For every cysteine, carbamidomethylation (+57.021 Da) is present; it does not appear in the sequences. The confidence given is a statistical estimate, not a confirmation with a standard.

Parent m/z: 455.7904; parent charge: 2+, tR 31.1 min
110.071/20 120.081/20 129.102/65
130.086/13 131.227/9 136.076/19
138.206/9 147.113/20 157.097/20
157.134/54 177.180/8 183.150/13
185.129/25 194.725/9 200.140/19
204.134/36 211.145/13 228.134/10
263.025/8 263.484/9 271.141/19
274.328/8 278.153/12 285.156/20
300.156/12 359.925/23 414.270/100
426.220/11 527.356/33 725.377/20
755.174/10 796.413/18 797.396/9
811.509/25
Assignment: VGNILPIGK
Chance of being right: 95%
Modifications: none
Elemental formula: C42H75N11O11
Calculated monoisotopic mass: 909.5648 Da
Precursor mass error: +1.6 ppm
Share of listed intensity explained: 56%
Bond coverage: 7 of 8
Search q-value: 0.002
Precursor neutral mass: 909.566 Da
Termini: one end was not made by the enzyme
Fragment ions:
a2 129.102
y1-NH3 130.086
y1 147.113
b2 157.097
int LP-CO 183.150
int NI-CO 200.140
y2 204.134
int LP 211.145
int NI 228.134
b3 271.141
int GNI 285.156
y4 414.270
y5 527.356
y8 811.509

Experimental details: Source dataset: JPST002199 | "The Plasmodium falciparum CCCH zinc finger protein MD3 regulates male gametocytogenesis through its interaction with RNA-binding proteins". Sample conditions: organism: Plasmodium falciparum. The protease here was trypsin. Fragmentation used: HCD.